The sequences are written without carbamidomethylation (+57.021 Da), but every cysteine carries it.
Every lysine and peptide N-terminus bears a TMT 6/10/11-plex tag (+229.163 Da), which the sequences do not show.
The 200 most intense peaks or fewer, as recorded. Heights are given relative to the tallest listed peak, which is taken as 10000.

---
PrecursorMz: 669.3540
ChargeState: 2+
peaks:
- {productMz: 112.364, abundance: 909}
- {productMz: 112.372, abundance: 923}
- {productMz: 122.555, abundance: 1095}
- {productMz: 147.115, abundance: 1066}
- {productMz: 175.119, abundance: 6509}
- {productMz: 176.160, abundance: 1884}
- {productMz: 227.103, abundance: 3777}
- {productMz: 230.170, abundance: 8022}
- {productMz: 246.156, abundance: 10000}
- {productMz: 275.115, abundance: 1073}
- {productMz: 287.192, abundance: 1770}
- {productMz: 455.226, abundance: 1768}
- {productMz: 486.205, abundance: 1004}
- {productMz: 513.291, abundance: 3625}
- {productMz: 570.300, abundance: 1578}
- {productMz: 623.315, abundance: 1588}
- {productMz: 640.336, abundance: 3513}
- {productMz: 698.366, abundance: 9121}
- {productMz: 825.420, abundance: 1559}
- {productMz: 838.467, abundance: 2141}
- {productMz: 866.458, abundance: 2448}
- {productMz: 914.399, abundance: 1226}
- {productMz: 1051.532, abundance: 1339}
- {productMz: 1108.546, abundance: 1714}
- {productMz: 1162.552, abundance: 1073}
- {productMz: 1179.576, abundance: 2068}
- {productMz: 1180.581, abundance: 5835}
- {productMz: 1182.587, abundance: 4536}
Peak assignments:
  246.156 y2
  698.366 b5
  230.170 intact tag
  175.119 y1
  227.103 int(PE)
  513.291 b3
  640.336 y6
  866.458 b7
  838.467 a7
  287.192 b1
  455.226 y4-NH3
  623.315 y6-NH3
  825.420 y8
Match: GPEGQPAPEAR
Posterior probability: 0.99
Mods: only the fixed ones | Chemical formula: C54[13C]4H93N16[15N]O19 | Error: -0.3 ppm | Intensity explained: 67% | Bond coverage: 6 of 10 | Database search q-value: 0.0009 | Protein's organism: Homo sapiens | Measured neutral mass: 1336.693 Da

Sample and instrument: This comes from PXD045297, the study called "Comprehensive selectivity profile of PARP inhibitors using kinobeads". The sample analysed here came from Homo sapiens. Lysate mix (HEK293, K-562, placenta, HepG2) incubated with kinobeads and inhibitor dose series (30 uM start, 5-fold dilution); TMT labelled, no offline fractionation, Orbitrap LC-MS/MS. Recorded for this sample: material: lysate mix of HEK293, K-562, HepG2 cells and placenta; method: kinobeads pull-down, TMT labelled. The peptides result from digestion with trypsin.